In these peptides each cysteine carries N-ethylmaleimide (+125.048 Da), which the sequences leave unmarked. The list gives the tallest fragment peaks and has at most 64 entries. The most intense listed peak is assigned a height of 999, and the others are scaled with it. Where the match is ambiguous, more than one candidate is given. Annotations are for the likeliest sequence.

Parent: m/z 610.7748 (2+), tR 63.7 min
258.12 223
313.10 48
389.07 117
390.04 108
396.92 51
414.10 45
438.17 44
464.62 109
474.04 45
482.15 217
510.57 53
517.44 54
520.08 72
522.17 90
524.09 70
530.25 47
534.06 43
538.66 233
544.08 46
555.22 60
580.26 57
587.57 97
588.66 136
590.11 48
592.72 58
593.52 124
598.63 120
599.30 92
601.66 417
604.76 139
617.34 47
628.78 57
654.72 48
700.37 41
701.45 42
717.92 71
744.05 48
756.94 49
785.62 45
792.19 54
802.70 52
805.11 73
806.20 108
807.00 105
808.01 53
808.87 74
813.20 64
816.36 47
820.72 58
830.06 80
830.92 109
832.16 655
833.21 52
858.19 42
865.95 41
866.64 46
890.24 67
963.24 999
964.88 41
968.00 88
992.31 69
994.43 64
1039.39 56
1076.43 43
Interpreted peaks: 832.16 y6, 963.24 y7 +M, 482.15 y7²⁺, 1076.43 y8 +I, 538.66 y8²⁺, 258.12 b3 +SGI, 389.07 b4 +M, 1039.39 b9, 813.20 b7-H2O, 601.66 precursor-H2O²⁺, 833.21 y6+i
Proposed peptides:
- SGIMCTIHAY (prob. 0.99)
PTMs: only the fixed ones
Calculated mass: 1219.5366 Da
Bonds covered: 4 of 9
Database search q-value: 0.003
Specificity: one end was not made by the enzyme
Order taken from the database: S1-G2, C5-A9

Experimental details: The peptides come from proteins digested with trypsin. Instrument: Orbitrap Fusion Lumos; fragmentation: CID. Expect fragment mass errors of up to 0.5 m/z.